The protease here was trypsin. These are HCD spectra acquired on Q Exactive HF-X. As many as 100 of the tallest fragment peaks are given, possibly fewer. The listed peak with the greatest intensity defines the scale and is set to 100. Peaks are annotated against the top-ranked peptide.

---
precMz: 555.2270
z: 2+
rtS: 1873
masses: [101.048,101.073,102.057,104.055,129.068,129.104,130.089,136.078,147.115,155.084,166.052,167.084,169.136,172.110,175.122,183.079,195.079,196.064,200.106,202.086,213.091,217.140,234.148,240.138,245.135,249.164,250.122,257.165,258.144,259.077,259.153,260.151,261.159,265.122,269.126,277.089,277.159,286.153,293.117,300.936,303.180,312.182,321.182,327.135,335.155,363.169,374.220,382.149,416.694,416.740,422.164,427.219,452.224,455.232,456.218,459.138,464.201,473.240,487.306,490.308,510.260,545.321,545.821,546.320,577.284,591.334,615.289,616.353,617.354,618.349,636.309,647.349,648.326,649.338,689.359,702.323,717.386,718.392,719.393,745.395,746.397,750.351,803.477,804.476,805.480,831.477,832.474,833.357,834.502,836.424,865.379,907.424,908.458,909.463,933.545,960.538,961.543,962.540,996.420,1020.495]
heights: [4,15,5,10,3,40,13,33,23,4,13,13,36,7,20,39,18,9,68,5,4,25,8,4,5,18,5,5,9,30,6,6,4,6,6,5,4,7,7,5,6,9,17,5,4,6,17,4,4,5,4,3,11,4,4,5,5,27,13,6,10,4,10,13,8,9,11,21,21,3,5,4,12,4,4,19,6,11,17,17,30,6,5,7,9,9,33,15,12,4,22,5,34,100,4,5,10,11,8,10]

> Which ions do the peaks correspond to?
129.104 -> y1-H2O; 136.078 -> Y immonium; 259.077 -> b2-H2O; 147.115 -> y1; 702.323 -> y6; 321.182 -> y3; 130.089 -> y1-NH3; 452.224 -> y4; 615.289 -> y5; 104.055 -> M immonium; 234.148 -> y2; 277.089 -> b2; 102.057 -> a1; 213.091 -> b2-CH4SO

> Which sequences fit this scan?
EM[Oxidation]MSYMSSK - firm
Probable second peptide in the scan: LMDNYPNDK, 2+, precursor 555.26. Ions: 245.135 -> b2; 473.240 -> y4; 636.309 -> y5; 750.351 -> y6; 865.379 -> y7; 996.420 -> y8